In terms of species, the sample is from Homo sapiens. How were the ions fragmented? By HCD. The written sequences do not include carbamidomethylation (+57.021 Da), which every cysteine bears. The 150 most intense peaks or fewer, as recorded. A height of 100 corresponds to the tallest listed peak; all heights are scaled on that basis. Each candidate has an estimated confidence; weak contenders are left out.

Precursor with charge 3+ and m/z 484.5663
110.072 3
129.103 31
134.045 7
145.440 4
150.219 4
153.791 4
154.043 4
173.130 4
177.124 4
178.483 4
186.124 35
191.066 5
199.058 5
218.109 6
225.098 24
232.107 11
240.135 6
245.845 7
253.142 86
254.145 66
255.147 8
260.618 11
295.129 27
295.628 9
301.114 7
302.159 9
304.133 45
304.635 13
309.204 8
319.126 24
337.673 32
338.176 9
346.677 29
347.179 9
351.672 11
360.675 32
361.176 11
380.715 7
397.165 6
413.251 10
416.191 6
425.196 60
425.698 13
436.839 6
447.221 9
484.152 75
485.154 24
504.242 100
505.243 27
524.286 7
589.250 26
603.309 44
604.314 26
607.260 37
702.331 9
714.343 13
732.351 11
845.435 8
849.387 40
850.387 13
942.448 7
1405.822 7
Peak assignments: 134.045 -> y(1) +D, 191.066 -> y(2) +G, 319.126 -> y(3) +Q, 447.221 -> y(4) +K, 504.242 -> y(5) +G, 603.309 -> y(6) +V, 302.159 -> y(6)²⁺, 732.351 -> y(7) +E, 845.435 -> y(8) +L, 225.098 -> b(2) +SH, 232.107 -> b(4)²⁺ +TH, 260.618 -> b(5)²⁺ +G, 607.260 -> b(6) +S, 304.133 -> b(6)²⁺, 360.675 -> b(7)²⁺ +L, 849.387 -> b(8) +E, 425.196 -> b(8)²⁺, 301.114 -> y(3)-H2O, 714.343 -> y(7)-H2O, 589.250 -> b(6)-H2O, 295.129 -> b(6)-H2O²⁺, 702.331 -> b(7)-H2O, 351.672 -> b(7)-H2O²⁺, 416.191 -> b(8)-H2O²⁺, 186.124 -> int GK, 413.251 -> int VGKQ, 110.072 -> immonium H, 295.628 -> b(6)-H2O²⁺ M+1, 304.635 -> b(6)²⁺ M+1, 361.176 -> b(7)²⁺ M+1, 425.698 -> b(8)²⁺ M+1, 505.243 -> y(5) M+1, 604.314 -> y(6) M+1, 850.387 -> b(8) M+1
Proposed peptides:
* SHTHGSLEVGKQGD - 0.99
Molecular formula: C59H94N20O23
Intensity explained: 61%
Bonds covered: 11 of 13
Source protein: Probable imidazolonepropionase (AMDHD1, Q96NU7)
Organism: Homo sapiens
Precursor neutral mass: 1450.677 Da
Order taken from the database: S1-H2, T3-H4